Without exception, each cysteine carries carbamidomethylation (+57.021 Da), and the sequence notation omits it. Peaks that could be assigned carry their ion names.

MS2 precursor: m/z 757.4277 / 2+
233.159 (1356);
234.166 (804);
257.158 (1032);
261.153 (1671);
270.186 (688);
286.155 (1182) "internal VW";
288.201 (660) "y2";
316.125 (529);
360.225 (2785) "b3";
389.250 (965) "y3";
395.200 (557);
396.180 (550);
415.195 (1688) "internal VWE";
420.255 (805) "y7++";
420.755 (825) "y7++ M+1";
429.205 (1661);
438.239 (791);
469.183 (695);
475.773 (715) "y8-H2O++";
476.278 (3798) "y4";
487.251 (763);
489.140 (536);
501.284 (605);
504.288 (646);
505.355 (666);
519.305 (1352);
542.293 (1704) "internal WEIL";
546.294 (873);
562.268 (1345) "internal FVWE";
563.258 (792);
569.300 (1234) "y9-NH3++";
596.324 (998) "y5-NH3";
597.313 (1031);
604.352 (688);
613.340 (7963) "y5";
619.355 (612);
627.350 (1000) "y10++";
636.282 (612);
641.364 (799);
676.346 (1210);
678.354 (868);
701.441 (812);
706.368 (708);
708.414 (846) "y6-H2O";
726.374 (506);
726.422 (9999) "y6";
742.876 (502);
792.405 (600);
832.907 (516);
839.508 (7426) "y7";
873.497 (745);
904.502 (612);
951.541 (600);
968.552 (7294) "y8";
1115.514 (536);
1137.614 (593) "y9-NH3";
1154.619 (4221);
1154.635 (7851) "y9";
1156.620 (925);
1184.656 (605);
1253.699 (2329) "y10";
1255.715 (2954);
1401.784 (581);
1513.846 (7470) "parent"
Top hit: LFVWEILHSTIR (prob. 99%)
Mods: none
Chemical formula: C73H112N18O17
Monoisotopic mass: 1512.8453 Da
Matched intensity: 65%
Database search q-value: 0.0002

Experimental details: The sample was prepared from Mus musculus. The sample: material: sperm from caudal epididymis; time: 8 weeks old; multiplexed genotypes: Tmem232 knockout and wild type. The protease here was trypsin. Instrument for these spectra: timsTOF Pro. These are deconvoluted peaks, so an ion of higher charge, the precursor included, can appear at its 1+ m/z.